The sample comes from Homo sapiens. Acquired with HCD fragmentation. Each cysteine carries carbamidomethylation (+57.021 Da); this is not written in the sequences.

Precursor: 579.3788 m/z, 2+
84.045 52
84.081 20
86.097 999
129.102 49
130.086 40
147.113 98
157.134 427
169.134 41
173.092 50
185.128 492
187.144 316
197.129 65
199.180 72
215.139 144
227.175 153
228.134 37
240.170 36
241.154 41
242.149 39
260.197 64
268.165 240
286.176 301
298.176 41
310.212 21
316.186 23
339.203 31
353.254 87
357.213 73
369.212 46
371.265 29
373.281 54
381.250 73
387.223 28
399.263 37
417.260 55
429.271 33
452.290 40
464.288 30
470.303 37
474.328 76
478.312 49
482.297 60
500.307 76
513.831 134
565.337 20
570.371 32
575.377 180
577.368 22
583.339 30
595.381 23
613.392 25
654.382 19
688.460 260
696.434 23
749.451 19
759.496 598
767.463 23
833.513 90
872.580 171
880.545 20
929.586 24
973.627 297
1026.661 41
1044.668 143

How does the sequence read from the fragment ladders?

Precursor: m/z 579.3788; charge: 2+; neutral mass: 1156.743 Da.

y-ion series, C-terminus onward, starting at 19.018 (water plus a proton):
y1 147.113: +128.095 = K
y2 260.197: +113.084 = L/I
y3 373.281: +113.084 = L/I
y4 474.328: +101.047 = T
y5 575.377: +101.049 = T
y6 688.460: +113.083 = L/I
y7 759.496: +71.036 = A
y8 872.580: +113.084 = L/I
y9 973.627: +101.047 = T
y10 1044.668: +71.041 = A
Beyond the last y ion, up to the whole peptide (MH+): 113.08 = L/I

b ions: N-terminus first, starting mass one proton (1.007):
b2 185.128: +184.121 = tentatively A + L/I, order unknown
b3 286.176: +101.048 = T
b4 399.263: +113.087 = L/I

The peptide comes out as IATLAITTLLK, calculated mass 1156.743 Da. Note that the steps do not separate L from I.

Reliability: 99%
What each peak is: {"K-17 immonium": 84.081, "L/I immonium": 86.097, "y1-18": 129.102, "y1-17": 130.086, "y1": 147.113, "a2": 157.134, "AT internal": 173.092, "b2": 185.128, "TL-28 internal": 187.144, "TL-18 internal": 197.129, "LL-28 internal": 199.180, "TL internal": 215.139, "LL internal": 227.175, "y2": 260.197, "b3-18": 268.165, "b3": 286.176, "ITT-18 internal": 298.176, "ITT internal": 316.186, "ATLA internal": 357.213, "a4": 371.265, "y3": 373.281, "b4-18": 381.250, "AITT internal": 387.223, "b4": 399.263, "ITTL internal": 429.271, "b5-18": 452.290, "y4": 474.328, "y9-18(2+)": 478.312, "y10-18(2+)": 513.831, "parent-18(2+)": 570.371, "y5": 575.377, "y6": 688.460, "y7": 759.496, "b8-18": 767.463, "y8": 872.580, "b9-18": 880.545, "y9": 973.627, "y10-18": 1026.661, "y10": 1044.668}